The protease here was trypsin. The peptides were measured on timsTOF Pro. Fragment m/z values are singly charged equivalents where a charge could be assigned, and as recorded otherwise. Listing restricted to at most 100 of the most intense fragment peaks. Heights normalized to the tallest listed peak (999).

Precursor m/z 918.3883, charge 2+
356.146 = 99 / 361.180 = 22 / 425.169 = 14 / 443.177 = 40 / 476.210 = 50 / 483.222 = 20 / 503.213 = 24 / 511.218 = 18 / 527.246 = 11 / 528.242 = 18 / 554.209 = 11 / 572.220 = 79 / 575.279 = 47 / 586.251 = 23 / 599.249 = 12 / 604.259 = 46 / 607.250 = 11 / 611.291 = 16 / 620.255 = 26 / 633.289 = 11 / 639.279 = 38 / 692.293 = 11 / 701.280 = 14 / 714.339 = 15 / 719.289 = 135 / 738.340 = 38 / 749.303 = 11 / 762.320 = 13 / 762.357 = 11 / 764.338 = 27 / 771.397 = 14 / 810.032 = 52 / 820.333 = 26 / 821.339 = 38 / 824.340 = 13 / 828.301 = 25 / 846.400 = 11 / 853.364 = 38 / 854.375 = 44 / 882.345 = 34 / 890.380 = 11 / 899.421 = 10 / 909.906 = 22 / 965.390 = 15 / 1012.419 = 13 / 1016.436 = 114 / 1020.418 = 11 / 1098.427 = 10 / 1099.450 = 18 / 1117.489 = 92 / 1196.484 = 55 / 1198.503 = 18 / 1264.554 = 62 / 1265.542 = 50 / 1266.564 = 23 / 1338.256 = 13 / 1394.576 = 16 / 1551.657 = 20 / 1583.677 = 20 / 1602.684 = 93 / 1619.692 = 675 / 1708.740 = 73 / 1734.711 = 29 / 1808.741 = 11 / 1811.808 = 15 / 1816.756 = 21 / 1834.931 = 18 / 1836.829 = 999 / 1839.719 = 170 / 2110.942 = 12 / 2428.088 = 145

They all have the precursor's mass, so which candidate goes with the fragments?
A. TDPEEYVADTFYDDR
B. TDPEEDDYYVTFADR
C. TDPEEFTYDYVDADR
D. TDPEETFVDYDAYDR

The answer is C. Totals of matched b and y ions: 6 for A, 6 for B, 15 for C and 8 for D.

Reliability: firm
Matched peaks: y13 = 1619.692, b6 = 719.289, y8 = 1016.436, int(PEE) = 356.146, y13-NH3 = 1602.684, y9 = 1117.489, b5 = 572.220, y10 = 1264.554, y4 = 476.210, y5 = 575.279, int(PEEFT) = 604.259, b4 = 443.177, y7 = 853.364, y6 = 738.340, y14 = 1734.711, b7 = 820.333, int(PEEF) = 503.213, y3 = 361.180, y9-H2O = 1099.450, b8-H2O = 965.390, b6-H2O = 701.280, b4-H2O = 425.169, b5-H2O = 554.209, b9 = 1098.427